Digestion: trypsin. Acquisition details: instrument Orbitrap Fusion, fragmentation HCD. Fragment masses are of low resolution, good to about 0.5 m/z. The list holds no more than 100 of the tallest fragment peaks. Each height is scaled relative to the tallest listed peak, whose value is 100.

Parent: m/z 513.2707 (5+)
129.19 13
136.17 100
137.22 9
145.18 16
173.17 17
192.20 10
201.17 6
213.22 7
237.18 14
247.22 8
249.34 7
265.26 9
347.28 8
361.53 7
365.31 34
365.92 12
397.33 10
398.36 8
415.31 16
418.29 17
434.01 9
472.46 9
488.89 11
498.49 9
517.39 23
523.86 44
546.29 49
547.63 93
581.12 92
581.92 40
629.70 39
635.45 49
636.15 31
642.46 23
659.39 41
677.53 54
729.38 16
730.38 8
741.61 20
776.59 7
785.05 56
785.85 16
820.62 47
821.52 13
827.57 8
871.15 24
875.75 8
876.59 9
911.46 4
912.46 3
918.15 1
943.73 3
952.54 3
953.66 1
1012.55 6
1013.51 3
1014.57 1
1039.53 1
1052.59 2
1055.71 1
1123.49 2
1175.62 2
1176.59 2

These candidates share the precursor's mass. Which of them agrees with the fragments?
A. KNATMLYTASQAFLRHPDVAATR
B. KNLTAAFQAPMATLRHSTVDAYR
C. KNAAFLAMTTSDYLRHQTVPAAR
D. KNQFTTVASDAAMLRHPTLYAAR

A

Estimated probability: 0.99
Peak labels: 136.17: Imm-Y, 347.28: y3, 365.31: y7²⁺, 397.33: b4-H2O, 415.31: b4, 418.29: y4, 434.01: y8²⁺, 517.39: y5, 523.86: y14³⁺, 546.29: b5, 547.63: y15³⁺, 581.12: y16³⁺, 635.45: y17³⁺, 659.39: b6, 677.53: y12²⁺, 729.38: y7, 730.38: y7 13C, 741.61: y13²⁺, 785.05: y14²⁺, 820.62: y15²⁺, 871.15: y16²⁺, 943.73: y17-H2O²⁺, 952.54: y17²⁺